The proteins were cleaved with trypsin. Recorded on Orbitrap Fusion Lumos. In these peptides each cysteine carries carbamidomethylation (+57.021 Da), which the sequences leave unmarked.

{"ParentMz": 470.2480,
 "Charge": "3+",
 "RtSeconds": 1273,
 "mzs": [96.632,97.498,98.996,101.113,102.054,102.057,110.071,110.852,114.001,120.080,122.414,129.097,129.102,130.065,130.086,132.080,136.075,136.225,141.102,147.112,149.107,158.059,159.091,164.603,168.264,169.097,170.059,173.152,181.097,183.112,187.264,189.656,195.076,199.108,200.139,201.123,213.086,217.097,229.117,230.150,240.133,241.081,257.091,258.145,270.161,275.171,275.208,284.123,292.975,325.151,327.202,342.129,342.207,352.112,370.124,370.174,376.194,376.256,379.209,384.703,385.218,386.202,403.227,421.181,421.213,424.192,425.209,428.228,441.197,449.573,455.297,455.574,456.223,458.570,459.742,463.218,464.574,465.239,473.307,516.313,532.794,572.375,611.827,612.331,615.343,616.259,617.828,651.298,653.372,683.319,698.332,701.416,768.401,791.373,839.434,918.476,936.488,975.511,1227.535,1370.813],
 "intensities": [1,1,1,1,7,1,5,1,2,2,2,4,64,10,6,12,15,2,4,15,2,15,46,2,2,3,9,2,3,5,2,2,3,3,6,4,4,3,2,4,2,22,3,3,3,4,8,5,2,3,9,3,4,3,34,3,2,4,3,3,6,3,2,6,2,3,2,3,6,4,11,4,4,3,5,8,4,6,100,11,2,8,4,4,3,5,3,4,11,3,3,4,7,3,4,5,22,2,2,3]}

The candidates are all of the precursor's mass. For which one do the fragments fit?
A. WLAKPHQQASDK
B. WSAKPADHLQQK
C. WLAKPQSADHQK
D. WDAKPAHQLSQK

Option B. The matched b and y ions number 2 for A, 11 for B, 3 for C and 3 for D.

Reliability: confident
Peak identities: 110.071 -> immonium H, 129.102 -> y1-18, 130.086 -> y1-17, 147.112 -> y1, 159.091 -> immonium W, 258.145 -> y2-17, 275.171 -> y2, 284.123 -> int PAD, 370.174 -> b7-17^2, 376.194 -> y6-17^2, 379.209 -> y10^3, 384.703 -> y6^2, 385.218 -> y3-18, 386.202 -> y3-17, 403.227 -> y3, 421.181 -> int PADH, 456.223 -> b4-17, 459.742 -> y8-18^2, 464.574 -> precursor-17^3, 516.313 -> y4, 532.794 -> y9^2, 611.827 -> y11^2, 612.331 -> y11^2 isotope, 653.372 -> y5, 768.401 -> y6, 839.434 -> y7, 918.476 -> y8-18, 936.488 -> y8